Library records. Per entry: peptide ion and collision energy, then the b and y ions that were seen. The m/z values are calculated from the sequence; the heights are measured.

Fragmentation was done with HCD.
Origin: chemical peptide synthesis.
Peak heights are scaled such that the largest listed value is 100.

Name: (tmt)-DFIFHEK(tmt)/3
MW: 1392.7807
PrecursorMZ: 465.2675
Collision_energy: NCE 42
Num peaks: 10
321.692 27 y(3)++
345.197 100 b(1)
376.276 54 y(1)
395.226 2 y(4)++
492.266 98 b(2)
505.318 69 y(2)
605.350 38 b(3)
642.377 14 y(3)
752.418 13 b(4)
789.446 4 y(4)

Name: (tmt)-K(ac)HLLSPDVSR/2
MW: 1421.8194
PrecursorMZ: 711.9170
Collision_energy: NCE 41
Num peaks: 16
175.119 69 y(1)
262.151 12 y(2)
361.219 100 y(3)
400.276 100 b(1)
425.771 8 b(5)++
537.335 73 b(2)
573.299 17 y(5)
650.419 47 b(3)
660.331 23 y(6)
763.503 24 b(4)
773.415 27 y(7)
850.535 9 b(5)
886.499 21 y(8)
1023.558 29 y(9)
1062.615 12 b(7)
1248.715 11 b(9)

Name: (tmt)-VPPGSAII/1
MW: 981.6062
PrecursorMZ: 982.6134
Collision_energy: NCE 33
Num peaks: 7
329.239 24 b(1)
426.291 4 b(2)
557.329 9 y(6)
654.382 100 y(7)
667.398 2 b(5)
738.435 4 b(6)
851.519 3 b(7)

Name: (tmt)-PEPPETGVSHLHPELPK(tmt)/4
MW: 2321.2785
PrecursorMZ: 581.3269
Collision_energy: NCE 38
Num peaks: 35
237.168 14 y(2)++
293.710 2 y(3)++
376.276 26 y(1)
406.758 9 y(5)++
456.266 81 b(2)
473.328 100 y(2)
475.287 5 y(6)++
504.267 1 b(12)+++
515.298 3 y(12)+++
531.829 2 y(7)++
553.318 35 b(3)
579.632 1 b(14)+++
586.413 20 y(3)
590.663 1 y(14)+++
600.359 3 y(8)++
617.326 2 b(15)+++
623.014 2 y(15)+++
630.825 7 b(10)++
643.875 9 y(9)++
687.367 6 b(11)++
693.409 4 y(10)++
715.455 7 y(4)
721.919 11 y(11)++
755.896 4 b(12)++
772.443 13 y(12)++
779.414 16 b(5)
812.508 50 y(5)
836.965 4 y(13)++
868.944 2 b(14)++
880.461 2 b(6)
885.491 3 y(14)++
937.483 8 b(7)
949.567 6 y(6)
1062.651 2 y(7)
1123.583 2 b(9)

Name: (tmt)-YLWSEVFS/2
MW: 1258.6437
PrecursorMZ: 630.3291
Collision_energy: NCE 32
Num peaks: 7
253.118 18 y(2)
393.234 6 b(1)
506.318 10 b(2)
692.397 14 b(3)
779.429 12 b(4)
908.472 100 b(5)
1007.540 44 b(6)

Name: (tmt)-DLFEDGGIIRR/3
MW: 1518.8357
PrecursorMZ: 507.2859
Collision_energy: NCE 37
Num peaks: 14
175.119 72 y(1)
307.708 6 y(5)++
336.219 100 y(6)++
345.197 34 b(1)
393.733 25 y(7)++
458.281 45 b(2)
588.330 12 y(10)++
605.350 40 b(3)
671.431 16 y(6)
673.369 13 b(10)++
734.392 25 b(4)
786.458 5 y(7)
849.419 35 b(5)
963.462 9 b(7)

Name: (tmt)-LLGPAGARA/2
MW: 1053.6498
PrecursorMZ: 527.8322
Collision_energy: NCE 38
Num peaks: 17
246.156 4 y(2)
271.656 1 y(6)++
300.167 6 y(7)++
317.193 3 y(3)
343.254 100 b(1)
374.215 6 y(4)
445.252 3 y(5)
456.338 50 b(2)
483.308 39 b(8)++
513.360 71 b(3)
542.305 24 y(6)
599.326 62 y(7)
610.413 3 b(4)
681.450 32 b(5)
712.410 75 y(8)
738.471 37 b(6)
809.508 21 b(7)

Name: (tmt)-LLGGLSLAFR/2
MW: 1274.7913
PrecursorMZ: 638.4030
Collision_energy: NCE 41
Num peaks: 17
175.119 100 y(1)
322.187 13 y(2)
343.254 94 b(1)
393.224 12 y(3)
456.338 34 b(2)
506.309 9 y(4)
513.360 20 b(3)
570.381 51 b(4)
593.341 10 y(5)
683.465 51 b(5)
706.425 4 y(6)
763.446 11 y(7)
770.497 100 b(6)
820.468 63 y(8)
883.581 29 b(7)
933.552 75 y(9)
954.619 28 b(8)

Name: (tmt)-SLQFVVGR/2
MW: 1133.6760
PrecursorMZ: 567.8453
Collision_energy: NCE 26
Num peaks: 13
175.119 79 y(1)
232.140 18 y(2)
317.202 32 b(1)
331.209 11 y(3)
353.206 17 y(6)++
430.277 43 y(4)
558.345 53 b(3)
577.346 24 y(5)
705.413 100 b(4)
804.482 99 b(5)
818.488 45 y(7)
903.550 63 b(6)
960.572 53 b(7)

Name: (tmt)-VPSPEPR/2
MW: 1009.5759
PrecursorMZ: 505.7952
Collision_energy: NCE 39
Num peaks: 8
175.119 25 y(1)
272.172 100 y(2)
329.239 66 b(1)
498.267 4 y(4)
513.323 13 b(3)
585.299 2 y(5)
682.352 63 y(6)
739.419 38 b(5)